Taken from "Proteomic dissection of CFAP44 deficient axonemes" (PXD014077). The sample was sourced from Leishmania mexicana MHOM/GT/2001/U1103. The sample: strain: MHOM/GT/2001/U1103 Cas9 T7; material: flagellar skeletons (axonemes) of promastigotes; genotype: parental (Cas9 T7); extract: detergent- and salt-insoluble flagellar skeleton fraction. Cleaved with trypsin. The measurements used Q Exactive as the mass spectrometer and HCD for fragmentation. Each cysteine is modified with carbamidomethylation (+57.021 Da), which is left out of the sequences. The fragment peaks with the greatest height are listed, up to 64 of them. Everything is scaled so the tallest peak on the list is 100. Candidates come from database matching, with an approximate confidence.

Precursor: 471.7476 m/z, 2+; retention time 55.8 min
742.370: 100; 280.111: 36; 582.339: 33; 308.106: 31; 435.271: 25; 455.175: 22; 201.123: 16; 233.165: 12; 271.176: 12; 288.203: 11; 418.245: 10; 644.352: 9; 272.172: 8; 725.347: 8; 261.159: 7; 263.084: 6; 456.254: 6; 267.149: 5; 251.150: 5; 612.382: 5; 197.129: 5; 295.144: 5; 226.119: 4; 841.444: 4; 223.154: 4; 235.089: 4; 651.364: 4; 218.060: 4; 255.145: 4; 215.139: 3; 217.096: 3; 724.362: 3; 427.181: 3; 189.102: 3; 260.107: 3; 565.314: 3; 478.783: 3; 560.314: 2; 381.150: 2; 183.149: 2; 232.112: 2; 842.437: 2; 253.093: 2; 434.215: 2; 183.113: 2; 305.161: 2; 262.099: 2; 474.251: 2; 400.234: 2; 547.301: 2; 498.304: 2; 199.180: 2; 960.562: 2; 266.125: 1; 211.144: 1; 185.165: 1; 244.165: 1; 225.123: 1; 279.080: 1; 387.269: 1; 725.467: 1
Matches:
* TVCFFLR [99%]
PTMs: only the fixed ones; Chemical formula: C44H67N11O10S; Precursor error: +1.4 ppm; Matched intensity: 74%; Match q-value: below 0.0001; Source protein: T-complex protein 1 subunit delta (LMXM_21_1090, E9AV93); Protein positions: 395-401; Residues whose order the peaks leave open: L6-R7
Peak annotations: 183.113 is b(2)-H2O; 201.123 is b(2); 232.112 is internal VC-CO; 233.165 is internal FL-CO; 260.107 is internal VC; 261.159 is internal FL; 267.149 is internal FF-CO; 271.176 is y(2)-NH3; 280.111 is internal CF-CO; 288.203 is y(2); 295.144 is internal FF; 308.106 is internal CF; 418.245 is y(3)-NH3; 435.271 is y(3); 455.175 is internal CFF; 565.314 is y(4)-NH3; 582.339 is y(4); 725.347 is y(5)-NH3; 742.370 is y(5); 841.444 is y(6)